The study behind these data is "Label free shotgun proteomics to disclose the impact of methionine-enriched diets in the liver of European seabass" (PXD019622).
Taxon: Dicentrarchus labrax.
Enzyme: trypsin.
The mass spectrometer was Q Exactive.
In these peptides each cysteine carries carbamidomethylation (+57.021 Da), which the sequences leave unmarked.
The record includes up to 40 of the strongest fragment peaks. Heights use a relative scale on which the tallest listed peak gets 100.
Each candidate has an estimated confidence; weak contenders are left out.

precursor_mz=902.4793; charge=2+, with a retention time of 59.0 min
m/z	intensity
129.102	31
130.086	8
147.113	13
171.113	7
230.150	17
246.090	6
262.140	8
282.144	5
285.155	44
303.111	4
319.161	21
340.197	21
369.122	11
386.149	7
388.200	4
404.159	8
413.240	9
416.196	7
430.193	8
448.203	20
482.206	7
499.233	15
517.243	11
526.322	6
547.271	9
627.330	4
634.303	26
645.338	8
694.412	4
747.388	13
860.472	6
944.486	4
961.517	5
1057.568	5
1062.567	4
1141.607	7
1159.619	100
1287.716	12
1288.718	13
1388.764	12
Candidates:
1. IGNMTKPTTIISVEGDK: very high
Precursor mass error: -0.4 ppm
Explained intensity: 90%
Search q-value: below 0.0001
Protein's organism: Dicentrarchus labrax
Fragment annotation: 147.11 = y1; 262.14 = y2; 319.16 = y3; 448.20 = y4; 547.27 = y5; 634.30 = y6; 747.39 = y7; 860.47 = y8; 961.52 = y9; 1062.57 = y10; 1159.62 = y11; 1287.72 = y12; 1388.76 = y13; 171.11 = b2; 285.16 = b3; 416.20 = b4; 517.24 = b5; 645.34 = b6; 944.49 = b9; 1057.57 = b10; 129.10 = y1-H2O; 130.09 = y1-NH3; 430.19 = y4-H2O; 1141.61 = y11-H2O; 499.23 = b5-H2O; 627.33 = b6-H2O; 388.20 = a4; 230.15 = internal TK; 246.09 = internal NM; 303.11 = internal GNM; 404.16 = internal GNMT; 413.24 = internal PTTI; 526.32 = internal PTTII; 1288.72 = y12 iso1